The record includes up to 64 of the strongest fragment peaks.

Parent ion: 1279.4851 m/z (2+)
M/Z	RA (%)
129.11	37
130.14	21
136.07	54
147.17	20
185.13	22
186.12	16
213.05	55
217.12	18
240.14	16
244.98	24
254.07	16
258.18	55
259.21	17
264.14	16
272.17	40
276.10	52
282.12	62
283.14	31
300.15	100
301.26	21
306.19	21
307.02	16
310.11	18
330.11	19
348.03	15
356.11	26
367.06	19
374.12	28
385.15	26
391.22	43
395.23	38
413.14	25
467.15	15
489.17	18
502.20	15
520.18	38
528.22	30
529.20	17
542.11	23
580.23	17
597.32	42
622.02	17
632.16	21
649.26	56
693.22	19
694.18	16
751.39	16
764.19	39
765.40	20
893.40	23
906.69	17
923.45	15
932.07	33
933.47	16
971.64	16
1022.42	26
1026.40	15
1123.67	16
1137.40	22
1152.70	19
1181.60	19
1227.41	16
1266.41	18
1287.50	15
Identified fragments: 147.17 y1; 276.10 y2; 391.22 y3; 520.18 y4; 649.26 y5; 764.19 y6; 893.40 y7; 1022.42 y8; 1137.40 y9; 1266.41 y10; 932.07 y16(2+); 529.20 b5; 258.18 y2-H2O; 374.12 y3-NH3; 502.20 y4-H2O; 632.16 y5-NH3; 1152.70 y21-H3PO4(2+); 129.11 a1
Sequence: (ac)-NGSLDS(ph)PGKQDAEDEEDEEDEK
Conf.: confident, 98%
Alternative assignments: none
Molecular formula: C97H149N26O53P | Theoretical neutral mass: 2556.9501 Da | Intensity explained: 33% | Backbone bonds with an ion: 12 of 21 | Source protein: Nuclear migration protein nudC (Nudc, O35685) | Organism: Mus musculus | Measured neutral mass: 2556.956 Da

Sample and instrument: Source species: Mus musculus. Spectra were acquired on Orbitrap Fusion Lumos. The fragment scans are low resolution (about ±0.5 m/z).